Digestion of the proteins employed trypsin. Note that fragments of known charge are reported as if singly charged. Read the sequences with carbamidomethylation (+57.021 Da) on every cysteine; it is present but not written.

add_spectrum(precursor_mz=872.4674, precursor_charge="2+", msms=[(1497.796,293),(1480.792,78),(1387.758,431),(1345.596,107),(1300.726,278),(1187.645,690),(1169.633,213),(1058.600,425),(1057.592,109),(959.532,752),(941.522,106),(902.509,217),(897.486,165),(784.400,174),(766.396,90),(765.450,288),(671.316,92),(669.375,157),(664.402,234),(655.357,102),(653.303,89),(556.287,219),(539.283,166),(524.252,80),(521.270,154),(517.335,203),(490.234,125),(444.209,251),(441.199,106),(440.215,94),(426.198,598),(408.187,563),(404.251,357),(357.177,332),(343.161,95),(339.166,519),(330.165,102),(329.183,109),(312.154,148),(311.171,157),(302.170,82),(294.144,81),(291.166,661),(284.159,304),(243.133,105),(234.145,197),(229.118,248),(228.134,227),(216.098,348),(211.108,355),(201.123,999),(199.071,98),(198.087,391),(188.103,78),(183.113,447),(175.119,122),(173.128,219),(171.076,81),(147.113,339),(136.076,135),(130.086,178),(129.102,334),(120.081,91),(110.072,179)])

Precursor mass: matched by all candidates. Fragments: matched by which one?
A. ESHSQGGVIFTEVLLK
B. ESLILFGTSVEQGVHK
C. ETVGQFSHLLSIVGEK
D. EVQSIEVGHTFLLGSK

Option D, EVQSIEVGHTFLLGSK.

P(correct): 99%
Matched peaks:
mz,ion
147.113,y1
234.145,y2
291.166,y3
404.251,y4
517.335,y5
664.402,y6
765.450,y7
902.509,y8
959.532,y9
1058.600,y10
1187.645,y11
1300.726,y12
1387.758,y13
229.118,b2
357.177,b3
444.209,b4
129.102,y1-H2O
130.086,y1-NH3
941.522,y9-H2O
1169.633,y11-H2O
1497.796,y14-H2O
211.108,b2-H2O
339.166,b3-H2O
426.198,b4-H2O
539.283,b5-H2O
201.123,a2
329.183,a3
188.103,int. QS-CO
198.087,int. QS-H2O
216.098,int. QS
228.134,int. VQ
243.133,int. IE
312.154,int. SIE-H2O
330.165,int. SIE
110.072,imm H
120.081,imm F